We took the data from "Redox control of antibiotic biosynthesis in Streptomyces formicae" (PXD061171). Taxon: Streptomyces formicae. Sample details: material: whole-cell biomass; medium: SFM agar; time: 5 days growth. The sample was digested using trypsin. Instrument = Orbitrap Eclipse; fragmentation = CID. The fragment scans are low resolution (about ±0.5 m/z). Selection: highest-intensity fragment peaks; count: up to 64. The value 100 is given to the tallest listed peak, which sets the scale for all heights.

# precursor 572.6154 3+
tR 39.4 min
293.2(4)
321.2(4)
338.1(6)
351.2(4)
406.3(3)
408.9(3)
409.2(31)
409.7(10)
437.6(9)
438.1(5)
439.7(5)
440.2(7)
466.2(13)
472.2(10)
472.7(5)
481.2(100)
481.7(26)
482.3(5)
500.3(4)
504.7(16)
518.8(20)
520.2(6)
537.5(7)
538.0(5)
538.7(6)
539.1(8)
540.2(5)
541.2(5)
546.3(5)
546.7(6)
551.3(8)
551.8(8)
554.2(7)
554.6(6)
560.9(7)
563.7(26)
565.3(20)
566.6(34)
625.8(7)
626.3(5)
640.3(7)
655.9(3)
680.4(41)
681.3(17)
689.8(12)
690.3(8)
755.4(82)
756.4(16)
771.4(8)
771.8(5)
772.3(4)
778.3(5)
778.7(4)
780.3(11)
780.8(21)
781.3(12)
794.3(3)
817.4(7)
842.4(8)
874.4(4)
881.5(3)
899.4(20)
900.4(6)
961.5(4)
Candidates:
#1 (tmtpro)-TYADSGHDVQYR (very strong)
Monoisotopic mass: 1714.8236 Da
Mass error: +0.5 ppm
Explained intensity: 62%
Bond coverage: 9 of 11
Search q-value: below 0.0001
Protein match: Hydrolase, alpha/beta hydrolase fold family (KY5_5539, A0A291QGA2)
Protein positions: 301-312
Taxon: Streptomyces formicae
Peak identities: {"y2": 338.1, "b1": 406.3, "y6²⁺": 409.2, "y7²⁺ or y11³⁺": 437.6, "y3": 466.2, "y8-H2O²⁺": 472.2, "y8²⁺": 481.2, "b7²⁺": 518.8, "y4": 565.3, "precursor-H2O³⁺": 566.6, "b9²⁺": 625.8, "y11²⁺": 655.9, "y5": 680.4, "y5 isotope": 681.3, "b10²⁺": 689.8, "b4": 755.4, "b4 isotope": 756.4, "b11²⁺": 771.4, "y6": 817.4, "b5": 842.4, "y7": 874.4, "b6": 899.4, "b6 isotope": 900.4, "y8": 961.5}